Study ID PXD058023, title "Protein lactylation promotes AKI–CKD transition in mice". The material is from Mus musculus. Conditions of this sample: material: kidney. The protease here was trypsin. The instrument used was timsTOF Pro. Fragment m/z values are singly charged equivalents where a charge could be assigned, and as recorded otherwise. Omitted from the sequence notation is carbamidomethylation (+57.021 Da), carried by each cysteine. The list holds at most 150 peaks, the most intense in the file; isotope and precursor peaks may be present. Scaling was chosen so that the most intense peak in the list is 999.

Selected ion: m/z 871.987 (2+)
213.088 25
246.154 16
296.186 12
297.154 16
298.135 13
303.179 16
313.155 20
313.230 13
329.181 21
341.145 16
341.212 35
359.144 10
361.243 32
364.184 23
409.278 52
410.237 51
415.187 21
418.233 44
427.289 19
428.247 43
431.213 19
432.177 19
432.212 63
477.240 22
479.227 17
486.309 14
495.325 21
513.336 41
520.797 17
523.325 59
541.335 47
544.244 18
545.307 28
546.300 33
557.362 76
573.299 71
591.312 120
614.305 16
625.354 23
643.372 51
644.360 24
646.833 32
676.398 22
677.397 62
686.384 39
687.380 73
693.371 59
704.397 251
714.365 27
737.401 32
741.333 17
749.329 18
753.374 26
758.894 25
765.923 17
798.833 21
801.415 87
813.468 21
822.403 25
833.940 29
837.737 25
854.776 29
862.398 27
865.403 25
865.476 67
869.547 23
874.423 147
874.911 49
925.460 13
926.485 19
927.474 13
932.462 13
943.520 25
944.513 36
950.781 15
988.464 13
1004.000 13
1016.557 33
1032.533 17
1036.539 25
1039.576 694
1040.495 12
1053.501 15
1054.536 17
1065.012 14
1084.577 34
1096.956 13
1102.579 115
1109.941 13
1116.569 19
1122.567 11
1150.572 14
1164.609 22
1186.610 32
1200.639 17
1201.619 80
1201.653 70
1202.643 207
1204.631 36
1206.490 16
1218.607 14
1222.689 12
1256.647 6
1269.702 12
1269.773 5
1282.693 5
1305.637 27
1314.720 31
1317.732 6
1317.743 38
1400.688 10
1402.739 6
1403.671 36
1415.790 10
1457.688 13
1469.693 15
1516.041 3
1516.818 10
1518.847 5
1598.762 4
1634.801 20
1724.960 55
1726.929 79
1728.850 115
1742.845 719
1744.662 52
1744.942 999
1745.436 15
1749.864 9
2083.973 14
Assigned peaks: y2 (361.243) | y4 (557.362) | y7 (813.468) | y9 (1039.576) | y10 (1202.643) | y12 (1402.739) | y13 (1516.818) | y13^2 (758.894) | b3 (341.212) | b4 (428.247) | b5 (541.335) | b6 (704.397) | b11 (1186.610) | y12-NH3^2 (693.371) | b4-H2O (410.237) | b5-H2O (523.325) | b6-H2O (686.384) | b6-NH3 (687.380) | a5 (513.336) | a6 (676.398) | QAP internal (297.154) | SLY internal (364.184)
Peptide call: LINSLYPEGQAPVKK(+86.04) - favoured, 70%; else LINSLYPEGQAPVK(+86.04)K - outside chance, 20%
Taxon: Mus musculus; Precursor neutral mass: 1741.959 Da